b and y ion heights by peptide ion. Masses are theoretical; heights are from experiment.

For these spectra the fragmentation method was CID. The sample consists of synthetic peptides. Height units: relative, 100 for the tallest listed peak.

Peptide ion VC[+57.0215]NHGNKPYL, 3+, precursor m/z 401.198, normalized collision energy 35
132.1019 -> 7 = y1,
256.1077 -> 15 = b4(2+),
260.1064 -> 15 = b2,
284.6185 -> 6 = b5(2+),
295.1652 -> 3 = y2,
317.6816 -> 1 = y5(2+),
341.6399 -> 4 = b6(2+),
346.1923 -> 2 = y6(2+),
374.1493 -> 2 = b3,
392.2180 -> 39 = y3,
414.7218 -> 14 = y7(2+),
454.2138 -> 15 = b8(2+),
471.7432 -> 100 = y8(2+),
511.2082 -> 2 = b4,
520.3130 -> 6 = y4,
535.7454 -> 33 = b9(2+),
568.2296 -> 1 = b5,
634.3559 -> 8 = y5,
682.2726 -> 6 = b6,
691.3774 -> 19 = y6,
810.3676 -> 2 = b7,
828.4363 -> 3 = y7

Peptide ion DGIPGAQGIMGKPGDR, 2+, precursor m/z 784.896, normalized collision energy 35
286.1397 -> 1 = b3,
290.1459 -> 1 = y2,
347.1674 -> 1 = y3,
383.1925 -> 1 = b4,
437.2342 -> 1 = y8(2+),
440.2140 -> 1 = b5,
444.2201 -> 13 = y4,
465.7449 -> 1 = y9(2+),
511.2511 -> 1 = b6,
529.7742 -> 1 = y10(2+),
563.2897 -> 1 = b12(2+),
565.2928 -> 1 = y11(2+),
572.3151 -> 1 = y5,
593.8035 -> 1 = y12(2+),
611.8161 -> 1 = b13(2+),
629.3365 -> 5 = y6,
639.3097 -> 1 = b7,
640.3268 -> 1 = b14(2+),
642.3299 -> 100 = y13(2+),
696.3311 -> 1 = b8,
697.8403 -> 1 = b15(2+),
698.8719 -> 2 = y14(2+),
727.3826 -> 26 = y15(2+),
760.3770 -> 7 = y7,
809.4152 -> 2 = b9,
873.4611 -> 1 = y8,
930.4825 -> 6 = y9,
940.4557 -> 3 = b10,
997.4772 -> 1 = b11,
1058.5411 -> 3 = y10,
1125.5721 -> 3 = b12,
1129.5782 -> 1 = y11,
1186.5997 -> 2 = y12,
1222.6249 -> 1 = b13,
1279.6464 -> 1 = b14,
1283.6525 -> 10 = y13,
1394.6732 -> 3 = b15,
1396.7366 -> 1 = y14

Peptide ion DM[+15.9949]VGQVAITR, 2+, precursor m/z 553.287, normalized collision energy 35
175.1190 -> 4 = y1,
263.0696 -> 51 = b2,
276.1666 -> 40 = y2,
280.1818 -> 1 = y5(2+),
344.2110 -> 3 = y6(2+),
362.1380 -> 35 = b3,
372.7218 -> 1 = y7(2+),
389.2507 -> 29 = y3,
419.1595 -> 9 = b4,
422.2560 -> 1 = y8(2+),
460.2878 -> 51 = y4,
495.7737 -> 5 = y9(2+),
547.2181 -> 3 = b5,
559.3562 -> 11 = y5,
646.2865 -> 29 = b6,
687.4148 -> 18 = y6,
717.3236 -> 18 = b7,
744.4363 -> 100 = y7,
830.4077 -> 32 = b8,
843.5047 -> 76 = y8,
931.4553 -> 9 = b9

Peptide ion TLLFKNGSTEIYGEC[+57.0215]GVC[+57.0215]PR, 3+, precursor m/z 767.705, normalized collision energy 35
215.1390 -> 1 = b2,
266.1390 -> 1 = y4(2+),
272.1717 -> 17 = y2,
302.1969 -> 2 = b5(2+),
328.2231 -> 5 = b3,
359.2183 -> 2 = b6(2+),
374.6651 -> 6 = y6(2+),
431.2451 -> 6 = b8(2+),
432.2024 -> 71 = y3,
439.1864 -> 4 = y7(2+),
467.6971 -> 6 = y8(2+),
475.2915 -> 12 = b4,
531.2708 -> 11 = y4,
546.2902 -> 14 = b10(2+),
549.2288 -> 23 = y9(2+),
588.2922 -> 29 = y5,
602.8323 -> 13 = b11(2+),
603.3865 -> 25 = b5,
605.7708 -> 7 = y10(2+),
670.2921 -> 9 = y11(2+),
684.3639 -> 10 = b12(2+),
712.8746 -> 12 = b13(2+),
717.4294 -> 10 = b6,
720.8159 -> 7 = y12(2+),
748.3229 -> 28 = y6,
774.4509 -> 2 = b7,
777.3959 -> 2 = b14(2+),
792.8427 -> 5 = y14(2+),
849.8641 -> 9 = y15(2+),
861.4828 -> 9 = b8,
877.3655 -> 22 = y7,
885.9220 -> 8 = b16(2+),
934.3870 -> 36 = y8,
935.4562 -> 100 = b17(2+),
962.5306 -> 9 = b9,
987.4459 -> 9 = y17(2+),
1043.9879 -> 14 = y18(2+),
1091.5731 -> 11 = b10,
1097.4503 -> 16 = y9,
1100.5299 -> 3 = y19(2+),
1204.6572 -> 15 = b11,
1210.5343 -> 2 = y10,
1339.5769 -> 1 = y11,
1367.7206 -> 5 = b12,
1424.7421 -> 1 = b13,
1440.6246 -> 1 = y12,
1527.6566 -> 1 = y13,
1553.7845 -> 1 = b14